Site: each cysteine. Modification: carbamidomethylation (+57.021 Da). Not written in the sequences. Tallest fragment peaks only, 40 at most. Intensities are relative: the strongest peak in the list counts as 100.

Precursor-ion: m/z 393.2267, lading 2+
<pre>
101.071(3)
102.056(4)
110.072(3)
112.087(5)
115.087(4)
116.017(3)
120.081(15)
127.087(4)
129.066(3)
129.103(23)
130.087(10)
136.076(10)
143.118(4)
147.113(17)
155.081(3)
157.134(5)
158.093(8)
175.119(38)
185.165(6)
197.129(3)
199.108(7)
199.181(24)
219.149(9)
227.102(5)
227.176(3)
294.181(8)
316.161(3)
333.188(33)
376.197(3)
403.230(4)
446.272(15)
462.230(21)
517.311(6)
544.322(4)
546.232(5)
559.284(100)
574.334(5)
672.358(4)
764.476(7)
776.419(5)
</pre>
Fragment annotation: 175.119 is y_1+ +R, 333.188 is y_3+ +GT, 462.230 is y_4+ +E, 559.284 is y_5+ +P, 227.176 is b_2+ +LL, 158.093 is y_1-NH3+, 316.161 is y_3-NH3+, 199.181 is a_2+, 199.108 is int(PE-CO), 227.102 is int(PE), 102.056 is imm. E, 112.087 is imm. R-NH3
Proposed peptide: LLPEGTR [90%]
Modifications: none | Precursor error: -6.9 ppm | Observed mass: 784.439 Da

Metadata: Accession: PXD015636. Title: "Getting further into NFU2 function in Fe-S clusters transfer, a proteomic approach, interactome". The sample was taken from Arabidopsis thaliana. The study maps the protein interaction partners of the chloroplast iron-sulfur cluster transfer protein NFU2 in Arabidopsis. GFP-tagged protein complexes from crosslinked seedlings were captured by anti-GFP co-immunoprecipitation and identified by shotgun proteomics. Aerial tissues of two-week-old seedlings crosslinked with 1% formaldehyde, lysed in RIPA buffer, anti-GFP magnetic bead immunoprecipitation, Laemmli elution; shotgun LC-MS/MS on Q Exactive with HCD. The sample: material: aerial tissues of seedlings; time: 2 weeks old; extract: anti-GFP co-immunoprecipitation after formaldehyde crosslinking. The sample was digested using trypsin. What were the spectra measured on? Q Exactive. Note that fragments of known charge are reported as if singly charged.